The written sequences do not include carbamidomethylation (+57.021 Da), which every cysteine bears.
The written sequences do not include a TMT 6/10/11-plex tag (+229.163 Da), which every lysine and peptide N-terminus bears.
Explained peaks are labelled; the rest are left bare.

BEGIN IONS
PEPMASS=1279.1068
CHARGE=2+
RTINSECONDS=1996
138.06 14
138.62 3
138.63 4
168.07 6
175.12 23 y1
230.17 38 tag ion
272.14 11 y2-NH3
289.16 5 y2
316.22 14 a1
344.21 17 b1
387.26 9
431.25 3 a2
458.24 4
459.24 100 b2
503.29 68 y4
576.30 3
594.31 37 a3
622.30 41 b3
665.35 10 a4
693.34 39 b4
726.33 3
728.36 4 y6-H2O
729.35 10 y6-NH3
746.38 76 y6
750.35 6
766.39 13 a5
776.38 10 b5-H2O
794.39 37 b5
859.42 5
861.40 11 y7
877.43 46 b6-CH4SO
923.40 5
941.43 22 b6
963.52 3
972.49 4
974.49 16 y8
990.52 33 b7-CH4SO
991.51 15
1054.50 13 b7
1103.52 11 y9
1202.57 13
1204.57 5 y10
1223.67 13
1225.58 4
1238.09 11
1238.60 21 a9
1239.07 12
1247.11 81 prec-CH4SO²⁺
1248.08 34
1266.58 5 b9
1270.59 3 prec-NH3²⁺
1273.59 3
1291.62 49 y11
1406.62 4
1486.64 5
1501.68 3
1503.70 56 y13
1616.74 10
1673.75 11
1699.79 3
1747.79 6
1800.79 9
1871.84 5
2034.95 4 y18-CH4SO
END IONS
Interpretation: NDYATM[+15.9949]LPDSTEIDQDTINR
Reliability: confident, 99%
Also possible: none
Mods: oxidation on M6
Calculated monoisotopic mass: 2556.1853 Da
Precursor error: +5.4 ppm
Explained intensity: 80%
Protein match: Collagen alpha-2(VI) chain (COL6A2, P12110)
Measured neutral mass: 2556.199 Da

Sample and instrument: The sample was prepared from Homo sapiens. The sample: run type: fraction series; material: synovial tissue; mixed groups: rheumatoid arthritis pools and osteoarthritis pools; extract: high pH reversed-phase peptide fraction. Enzyme used for proteolysis: trypsin. MS instrument: Q Exactive | fragmentation: HCD.